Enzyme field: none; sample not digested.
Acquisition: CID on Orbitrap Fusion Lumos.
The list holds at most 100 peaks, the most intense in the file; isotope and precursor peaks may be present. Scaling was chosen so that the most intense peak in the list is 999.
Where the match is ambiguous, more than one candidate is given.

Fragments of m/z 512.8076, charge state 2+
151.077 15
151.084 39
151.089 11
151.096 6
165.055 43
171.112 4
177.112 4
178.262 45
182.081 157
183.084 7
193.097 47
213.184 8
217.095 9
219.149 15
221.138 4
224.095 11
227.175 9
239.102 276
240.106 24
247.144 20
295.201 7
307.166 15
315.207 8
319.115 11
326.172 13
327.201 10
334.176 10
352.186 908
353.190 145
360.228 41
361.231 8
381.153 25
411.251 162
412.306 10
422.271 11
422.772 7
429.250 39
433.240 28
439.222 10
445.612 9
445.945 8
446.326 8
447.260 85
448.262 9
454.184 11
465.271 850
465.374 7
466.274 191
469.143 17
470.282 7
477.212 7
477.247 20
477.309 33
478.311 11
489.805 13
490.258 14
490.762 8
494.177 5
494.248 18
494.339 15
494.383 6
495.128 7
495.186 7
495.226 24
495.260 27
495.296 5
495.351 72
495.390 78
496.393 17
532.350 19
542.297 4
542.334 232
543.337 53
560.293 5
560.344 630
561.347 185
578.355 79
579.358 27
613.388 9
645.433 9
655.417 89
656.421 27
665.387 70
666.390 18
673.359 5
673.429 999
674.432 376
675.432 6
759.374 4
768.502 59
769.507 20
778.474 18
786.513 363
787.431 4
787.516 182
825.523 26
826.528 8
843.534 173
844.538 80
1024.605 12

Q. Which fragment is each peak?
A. 673.43 is b6, 352.19 is y3, 465.27 is y4, 560.34 is b5, 674.43 is b6 isotope, 786.51 is b7, 239.10 is y2, 542.33 is b5-H2O, 466.27 is y4 isotope, 561.35 is b5 isotope, 787.52 is b7 isotope, 843.53 is b8, 182.08 is y1, 353.19 is y3 isotope, 655.42 is b6-H2O, 447.26 is b4, 844.54 is b8 isotope, 578.36 is y5, 665.39 is y6, 768.50 is b7-H2O, 543.34 is b5-H2O isotope, 360.23 is b3, 429.25 is b4-H2O, 656.42 is b6-H2O isotope, 579.36 is y5 isotope, 825.52 is b8-H2O, 240.11 is y2 isotope, 247.14 is b2, 769.51 is b7-H2O isotope, 532.35 is a5, 666.39 is y6 isotope, 778.47 is y7, 219.15 is a2, 1024.61 is prec, 334.18 is y3-H2O, 645.43 is a6, 227.18 is int(LI), 448.26 is b4 isotope, 361.23 is b3 isotope, 826.53 is b8-H2O isotope, 183.08 is y1 isotope, 675.43 is b6 2nd isotope, 171.11 is int(LG)

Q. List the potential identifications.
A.
1. FVLSLILGY | confident, 99%